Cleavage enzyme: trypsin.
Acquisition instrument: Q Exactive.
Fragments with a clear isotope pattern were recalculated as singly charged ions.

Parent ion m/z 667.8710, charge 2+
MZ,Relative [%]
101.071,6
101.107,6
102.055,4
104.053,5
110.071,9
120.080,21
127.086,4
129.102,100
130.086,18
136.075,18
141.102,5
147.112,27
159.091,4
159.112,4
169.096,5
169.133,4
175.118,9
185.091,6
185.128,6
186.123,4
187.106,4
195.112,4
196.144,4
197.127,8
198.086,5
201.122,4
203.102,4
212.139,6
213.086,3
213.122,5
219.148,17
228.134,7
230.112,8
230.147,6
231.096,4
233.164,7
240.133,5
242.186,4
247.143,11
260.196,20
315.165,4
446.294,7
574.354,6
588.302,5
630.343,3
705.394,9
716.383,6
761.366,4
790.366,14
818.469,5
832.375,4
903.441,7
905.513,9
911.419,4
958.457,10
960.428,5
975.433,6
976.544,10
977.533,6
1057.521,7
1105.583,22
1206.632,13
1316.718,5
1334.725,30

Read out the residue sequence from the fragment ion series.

Charge 2+ and m/z 667.8710 put the neutral mass of the precursor at 1333.727 Da.

Starting from water plus a proton (19.018), the y series reads from the C-terminus:
y1 147.112: +128.094 = K
y2 260.196: +113.084 = L/I
y? 446.294: +186.098 = a gap (could be W, or S + V, in either order)
y? 574.354: +128.060 = Q
y? 705.394: +131.040 = M
y? 818.469: +113.075 = L/I
y? 905.513: +87.044 = S
y? 976.544: +71.031 = A
y? 1105.583: +129.039 = E
y? 1206.632: +101.049 = T
From the final y ion to the full peptide (MH+): 128.10 = K

b-ion ladder, read starting at the N-terminus, from a single proton (1.007):
b2 230.147: +229.140 = a gap (could be K + T, in either order)
b? 630.343: +400.196 = residues left unassigned

These steps get as far as KTEASLMQ<186.098>LK, leaving the gaps open. Each L may be isoleucine.

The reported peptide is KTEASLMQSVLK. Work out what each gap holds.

The gap of 186.098 is SV, calculated 186.100.
Total: 1333.728 Da calculated, 1333.727 Da from the precursor.

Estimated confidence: 0.99
Annotation: 101.071 [Imm-Q]; 101.107 [a1]; 102.055 [Imm-E]; 104.053 [Imm-M]; 129.102 [y1-H2O]; 130.086 [y1-NH3]; 147.112 [y1]; 212.139 [b2-H2O]; 213.122 [b2-NH3]; 230.147 [b2]; 242.186 [y2-H2O]; 260.196 [y2]; 315.165 [int. QSV]; 446.294 [y4]; 574.354 [y5]; 630.343 [b6]; 705.394 [y6]; 818.469 [y7]; 905.513 [y8]; 958.457 [b9-H2O]; 976.544 [y9]; 1057.521 [b10-H2O]; 1105.583 [y10]; 1206.632 [y11]; 1334.725 [precursor]